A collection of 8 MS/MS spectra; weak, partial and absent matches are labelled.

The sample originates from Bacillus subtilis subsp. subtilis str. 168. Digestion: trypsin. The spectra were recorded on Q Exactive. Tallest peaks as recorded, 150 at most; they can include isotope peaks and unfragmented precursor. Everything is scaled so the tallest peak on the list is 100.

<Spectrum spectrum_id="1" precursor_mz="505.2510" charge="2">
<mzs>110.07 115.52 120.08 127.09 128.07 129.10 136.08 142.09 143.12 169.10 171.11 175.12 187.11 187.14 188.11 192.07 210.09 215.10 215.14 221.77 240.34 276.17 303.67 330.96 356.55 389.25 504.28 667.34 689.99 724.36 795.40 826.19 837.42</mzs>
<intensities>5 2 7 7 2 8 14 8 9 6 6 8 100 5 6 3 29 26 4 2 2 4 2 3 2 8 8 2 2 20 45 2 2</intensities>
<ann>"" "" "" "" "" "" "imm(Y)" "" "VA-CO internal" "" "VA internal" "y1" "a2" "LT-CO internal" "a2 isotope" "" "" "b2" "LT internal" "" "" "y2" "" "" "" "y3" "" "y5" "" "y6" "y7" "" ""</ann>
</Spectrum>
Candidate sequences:
  DVAGYDLTR, 0.99
Chemical formula: C43H68N12O16
Calculated mass: 1008.4876 Da
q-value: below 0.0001
Protein: Glycolate oxidase subunit GlcD (glcD, P94535)
Protein positions: 186-194
Organism: Bacillus subtilis

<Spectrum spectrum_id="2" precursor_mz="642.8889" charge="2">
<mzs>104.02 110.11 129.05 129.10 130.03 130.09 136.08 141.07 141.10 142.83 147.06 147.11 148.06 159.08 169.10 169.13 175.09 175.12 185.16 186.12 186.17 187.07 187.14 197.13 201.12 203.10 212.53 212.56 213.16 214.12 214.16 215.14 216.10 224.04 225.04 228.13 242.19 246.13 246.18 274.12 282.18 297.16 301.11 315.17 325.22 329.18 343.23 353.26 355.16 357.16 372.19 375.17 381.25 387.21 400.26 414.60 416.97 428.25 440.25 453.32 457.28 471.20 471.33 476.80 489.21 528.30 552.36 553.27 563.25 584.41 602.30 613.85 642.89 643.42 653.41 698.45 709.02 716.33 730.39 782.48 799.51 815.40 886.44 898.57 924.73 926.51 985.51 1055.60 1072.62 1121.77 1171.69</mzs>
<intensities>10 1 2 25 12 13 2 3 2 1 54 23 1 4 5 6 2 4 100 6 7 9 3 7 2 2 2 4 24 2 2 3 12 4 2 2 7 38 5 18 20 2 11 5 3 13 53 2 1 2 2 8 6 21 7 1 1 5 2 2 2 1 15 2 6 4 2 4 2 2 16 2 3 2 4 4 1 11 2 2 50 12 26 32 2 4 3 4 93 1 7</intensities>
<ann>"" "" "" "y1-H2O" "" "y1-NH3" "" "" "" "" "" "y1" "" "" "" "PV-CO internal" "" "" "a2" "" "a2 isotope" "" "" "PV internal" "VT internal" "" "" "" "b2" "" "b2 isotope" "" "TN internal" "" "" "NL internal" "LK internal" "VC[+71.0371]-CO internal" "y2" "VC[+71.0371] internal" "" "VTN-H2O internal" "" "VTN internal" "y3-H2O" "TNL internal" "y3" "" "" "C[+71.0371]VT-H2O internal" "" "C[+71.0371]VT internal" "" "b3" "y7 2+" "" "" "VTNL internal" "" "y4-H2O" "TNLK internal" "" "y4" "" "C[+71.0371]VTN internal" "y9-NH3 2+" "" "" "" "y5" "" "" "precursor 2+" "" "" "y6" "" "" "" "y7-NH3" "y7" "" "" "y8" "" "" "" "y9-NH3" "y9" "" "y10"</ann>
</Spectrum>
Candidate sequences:
  LVC[+71.0371]VTNLKPVK, 0.90
Protein: Methionine--tRNA ligase (metG, P37465)
Protein positions: 619-629
Organism: Bacillus subtilis

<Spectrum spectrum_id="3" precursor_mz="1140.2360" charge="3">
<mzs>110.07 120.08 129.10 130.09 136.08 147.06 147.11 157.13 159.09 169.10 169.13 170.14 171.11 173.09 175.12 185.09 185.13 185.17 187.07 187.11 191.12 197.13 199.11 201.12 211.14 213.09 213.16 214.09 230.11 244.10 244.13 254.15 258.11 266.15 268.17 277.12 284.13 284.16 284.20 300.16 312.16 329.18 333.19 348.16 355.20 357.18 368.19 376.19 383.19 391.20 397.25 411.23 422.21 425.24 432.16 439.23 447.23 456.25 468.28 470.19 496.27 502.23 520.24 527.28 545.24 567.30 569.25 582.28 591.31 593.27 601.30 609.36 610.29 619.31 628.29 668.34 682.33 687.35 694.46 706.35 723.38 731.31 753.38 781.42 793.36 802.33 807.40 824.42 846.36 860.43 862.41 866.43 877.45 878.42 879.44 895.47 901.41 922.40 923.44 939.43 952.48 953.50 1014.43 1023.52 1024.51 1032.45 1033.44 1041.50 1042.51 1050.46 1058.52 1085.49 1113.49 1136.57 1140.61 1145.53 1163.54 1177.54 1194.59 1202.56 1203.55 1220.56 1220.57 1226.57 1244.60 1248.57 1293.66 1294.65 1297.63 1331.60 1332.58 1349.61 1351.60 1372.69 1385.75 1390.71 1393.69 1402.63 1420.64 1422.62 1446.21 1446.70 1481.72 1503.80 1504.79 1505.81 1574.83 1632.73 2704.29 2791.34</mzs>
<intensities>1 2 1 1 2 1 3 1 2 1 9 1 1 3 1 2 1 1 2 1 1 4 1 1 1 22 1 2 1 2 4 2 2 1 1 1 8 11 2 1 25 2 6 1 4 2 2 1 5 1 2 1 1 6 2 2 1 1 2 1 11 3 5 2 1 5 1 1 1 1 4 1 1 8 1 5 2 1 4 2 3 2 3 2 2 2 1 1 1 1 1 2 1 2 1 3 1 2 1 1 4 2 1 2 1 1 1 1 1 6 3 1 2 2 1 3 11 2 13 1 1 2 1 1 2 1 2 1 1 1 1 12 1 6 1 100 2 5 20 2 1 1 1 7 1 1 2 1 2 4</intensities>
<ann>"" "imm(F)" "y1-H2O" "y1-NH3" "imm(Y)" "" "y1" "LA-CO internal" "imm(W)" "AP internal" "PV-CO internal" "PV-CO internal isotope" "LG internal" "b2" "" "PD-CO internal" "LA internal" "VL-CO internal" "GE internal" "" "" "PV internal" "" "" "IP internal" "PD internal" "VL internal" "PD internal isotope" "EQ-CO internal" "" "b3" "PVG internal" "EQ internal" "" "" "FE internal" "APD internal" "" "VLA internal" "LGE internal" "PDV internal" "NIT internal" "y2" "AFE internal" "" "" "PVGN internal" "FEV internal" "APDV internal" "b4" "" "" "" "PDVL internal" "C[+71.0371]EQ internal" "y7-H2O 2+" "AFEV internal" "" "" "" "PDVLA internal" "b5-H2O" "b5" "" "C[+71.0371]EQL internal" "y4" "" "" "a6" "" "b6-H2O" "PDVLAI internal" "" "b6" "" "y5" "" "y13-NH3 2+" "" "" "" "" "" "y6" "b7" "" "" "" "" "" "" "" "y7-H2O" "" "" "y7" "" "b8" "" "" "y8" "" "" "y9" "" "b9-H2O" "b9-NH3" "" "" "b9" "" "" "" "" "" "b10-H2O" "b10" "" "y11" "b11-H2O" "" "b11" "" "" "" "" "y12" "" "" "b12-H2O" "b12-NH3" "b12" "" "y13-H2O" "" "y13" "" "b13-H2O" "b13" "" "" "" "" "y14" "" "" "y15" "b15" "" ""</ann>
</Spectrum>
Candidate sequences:
  TAAFEVC[+71.0371]EQLGEAPDVLAIPVGNAGNITAYWK, 0.90
Protein: Threonine synthase (thrC, P04990)
Protein positions: 164-195
Organism: Bacillus subtilis

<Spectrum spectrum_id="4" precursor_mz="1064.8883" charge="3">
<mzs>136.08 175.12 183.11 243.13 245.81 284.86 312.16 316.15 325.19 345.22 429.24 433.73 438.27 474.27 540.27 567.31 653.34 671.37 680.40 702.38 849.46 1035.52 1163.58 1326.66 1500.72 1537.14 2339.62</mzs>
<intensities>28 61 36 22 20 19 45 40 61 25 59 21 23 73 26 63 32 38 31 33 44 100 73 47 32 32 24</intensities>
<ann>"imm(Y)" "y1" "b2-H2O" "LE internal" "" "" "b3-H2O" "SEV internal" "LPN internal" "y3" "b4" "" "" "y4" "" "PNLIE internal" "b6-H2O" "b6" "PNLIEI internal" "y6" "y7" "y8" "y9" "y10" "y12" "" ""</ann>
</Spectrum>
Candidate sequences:
  ISEVLELPNLIEIQTSSYQWFLDEGLR, 0.90
Chemical formula: C146H226N34O46
Calculated mass: 3191.6390 Da
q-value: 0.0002
Protein: DNA-directed RNA polymerase subunit beta (rpoB, P37870)
Protein positions: 20-46
Organism: Bacillus subtilis

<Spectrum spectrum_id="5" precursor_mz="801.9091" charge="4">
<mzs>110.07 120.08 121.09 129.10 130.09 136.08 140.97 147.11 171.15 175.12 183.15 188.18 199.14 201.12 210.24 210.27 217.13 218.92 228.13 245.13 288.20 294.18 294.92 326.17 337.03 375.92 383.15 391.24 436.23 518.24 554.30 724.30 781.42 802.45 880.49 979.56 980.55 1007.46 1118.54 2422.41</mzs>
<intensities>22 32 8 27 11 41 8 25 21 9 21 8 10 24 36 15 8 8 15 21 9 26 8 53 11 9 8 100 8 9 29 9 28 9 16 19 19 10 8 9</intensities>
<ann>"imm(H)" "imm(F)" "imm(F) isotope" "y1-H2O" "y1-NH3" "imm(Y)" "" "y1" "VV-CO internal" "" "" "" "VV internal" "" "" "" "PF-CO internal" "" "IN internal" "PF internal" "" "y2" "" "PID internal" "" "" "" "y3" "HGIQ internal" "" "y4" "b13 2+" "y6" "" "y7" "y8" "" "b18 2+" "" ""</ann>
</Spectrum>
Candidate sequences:
  GNEEHMAQINEHGIQPIDLVVVNLYPFK, 0.90
Chemical formula: C144H222N38O43S
Calculated mass: 3203.6074 Da
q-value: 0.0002
Protein: Bifunctional purine biosynthesis protein PurH (purH, P12048)
Protein positions: 80-107
Organism: Bacillus subtilis

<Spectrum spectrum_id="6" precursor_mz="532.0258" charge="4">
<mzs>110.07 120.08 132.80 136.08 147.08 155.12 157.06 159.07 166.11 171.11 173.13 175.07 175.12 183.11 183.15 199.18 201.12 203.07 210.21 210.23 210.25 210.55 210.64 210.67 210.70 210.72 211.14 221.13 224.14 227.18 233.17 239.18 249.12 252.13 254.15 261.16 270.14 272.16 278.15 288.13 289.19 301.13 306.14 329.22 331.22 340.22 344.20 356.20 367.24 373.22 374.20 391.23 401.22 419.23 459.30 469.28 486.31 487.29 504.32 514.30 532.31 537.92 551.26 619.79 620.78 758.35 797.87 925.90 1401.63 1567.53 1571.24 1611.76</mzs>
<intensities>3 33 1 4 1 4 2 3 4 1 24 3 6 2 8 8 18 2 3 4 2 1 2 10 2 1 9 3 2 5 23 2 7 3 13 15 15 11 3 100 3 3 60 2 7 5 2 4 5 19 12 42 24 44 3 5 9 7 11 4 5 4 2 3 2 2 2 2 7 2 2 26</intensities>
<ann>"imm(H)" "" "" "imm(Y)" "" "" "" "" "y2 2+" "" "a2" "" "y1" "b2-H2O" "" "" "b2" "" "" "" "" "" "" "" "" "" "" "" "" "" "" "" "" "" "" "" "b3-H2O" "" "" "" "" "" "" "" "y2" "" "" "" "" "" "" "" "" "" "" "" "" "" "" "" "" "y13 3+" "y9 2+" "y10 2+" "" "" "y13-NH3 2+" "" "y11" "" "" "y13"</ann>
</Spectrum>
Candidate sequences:
  LSSLLPLYHWAGPDEDRR, 0.90
Chemical formula: C96H145N27O28
Calculated mass: 2124.0752 Da
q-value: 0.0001
Protein: Protein IolH (iolH, P42418)
Protein positions: 67-84
Organism: Bacillus subtilis

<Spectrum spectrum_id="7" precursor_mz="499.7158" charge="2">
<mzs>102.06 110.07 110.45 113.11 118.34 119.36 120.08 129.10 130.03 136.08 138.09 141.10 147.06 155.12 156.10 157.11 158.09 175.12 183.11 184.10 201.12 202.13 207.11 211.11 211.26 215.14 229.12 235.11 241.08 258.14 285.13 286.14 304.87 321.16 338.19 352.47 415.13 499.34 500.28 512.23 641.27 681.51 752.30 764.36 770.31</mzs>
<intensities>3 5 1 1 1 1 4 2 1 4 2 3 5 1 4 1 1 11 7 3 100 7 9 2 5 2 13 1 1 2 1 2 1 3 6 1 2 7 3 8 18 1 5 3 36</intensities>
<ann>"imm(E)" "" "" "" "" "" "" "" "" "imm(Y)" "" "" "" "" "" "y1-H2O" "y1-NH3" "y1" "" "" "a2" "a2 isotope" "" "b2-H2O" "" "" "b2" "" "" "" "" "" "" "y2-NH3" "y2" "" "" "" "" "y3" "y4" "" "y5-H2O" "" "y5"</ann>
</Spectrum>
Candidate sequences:
  DLEEC[+71.0371]YR, 0.90
Protein: Uncharacterized protein YerC (yerC, Q7BVT7)
Protein positions: 23-29
Organism: Bacillus subtilis

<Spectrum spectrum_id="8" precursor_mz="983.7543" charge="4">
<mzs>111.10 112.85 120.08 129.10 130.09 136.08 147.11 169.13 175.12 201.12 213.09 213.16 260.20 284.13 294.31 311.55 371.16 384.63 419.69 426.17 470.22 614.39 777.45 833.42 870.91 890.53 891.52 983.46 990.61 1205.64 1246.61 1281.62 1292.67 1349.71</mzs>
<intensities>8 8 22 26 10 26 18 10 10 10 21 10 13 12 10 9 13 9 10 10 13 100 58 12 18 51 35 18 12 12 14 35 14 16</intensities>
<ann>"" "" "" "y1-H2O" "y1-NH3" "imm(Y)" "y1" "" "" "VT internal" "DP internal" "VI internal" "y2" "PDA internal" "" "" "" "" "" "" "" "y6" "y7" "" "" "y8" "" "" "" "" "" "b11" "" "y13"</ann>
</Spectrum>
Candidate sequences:
  RHM(ox)QNGVTLIDPMNTYISPDAVIGSDTVIYPGTVIK, 0.50
  RHMQNGVTLIDPM(ox)NTYISPDAVIGSDTVIYPGTVIK, 0.10
Positional isomers that this scan does not fully resolve.